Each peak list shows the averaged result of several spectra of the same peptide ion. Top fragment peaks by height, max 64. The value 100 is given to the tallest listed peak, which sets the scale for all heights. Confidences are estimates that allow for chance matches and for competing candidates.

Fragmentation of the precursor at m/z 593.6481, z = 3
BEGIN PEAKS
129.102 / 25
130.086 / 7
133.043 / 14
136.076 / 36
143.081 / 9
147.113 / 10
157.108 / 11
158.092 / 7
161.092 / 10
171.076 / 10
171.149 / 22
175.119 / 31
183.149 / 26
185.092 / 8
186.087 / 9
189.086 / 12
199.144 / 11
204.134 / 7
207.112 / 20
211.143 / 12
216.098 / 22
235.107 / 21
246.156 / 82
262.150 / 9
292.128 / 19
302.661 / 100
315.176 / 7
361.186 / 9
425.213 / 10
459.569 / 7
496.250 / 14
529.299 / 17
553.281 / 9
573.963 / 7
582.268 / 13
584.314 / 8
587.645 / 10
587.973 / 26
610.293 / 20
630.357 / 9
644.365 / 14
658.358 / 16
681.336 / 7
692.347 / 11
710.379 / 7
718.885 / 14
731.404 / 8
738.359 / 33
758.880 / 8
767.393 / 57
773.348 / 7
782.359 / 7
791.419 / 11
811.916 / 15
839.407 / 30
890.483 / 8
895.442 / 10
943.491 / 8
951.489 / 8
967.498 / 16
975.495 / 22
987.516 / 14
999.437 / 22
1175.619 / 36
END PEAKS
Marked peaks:
- Y immonium, 136.076
- y1-H2O, 157.108
- y1-NH3, 158.092
- VV-CO internal, 171.149
- y1, 175.119
- VV internal, 199.144
- y2, 246.156
- YQ internal, 292.128
- y5 2+, 302.661
- y3, 361.186
- prec-H2O 3+, 587.645
- prec-NH3 3+, 587.973
- y12-NH3 2+, 681.336
- b5, 692.347
- b13-NH3 2+, 758.880
- b13 2+, 767.393
- y7-NH3, 773.348
- b6, 791.419
- y14 2+, 811.916
- b7, 890.483
- b10, 1175.619
Leading candidate: RPFYQVVVADSRN(deam)AR
Reliability: high
Other candidates: -
Theoretical neutral mass: 1777.9224 Da
Source protein: Small ribosomal subunit protein bS16 (rpsP, P0A7T3)
Protein positions: 14-28
Taxon: Escherichia coli

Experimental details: Species: Escherichia coli. Peptides were fragmented with HCD.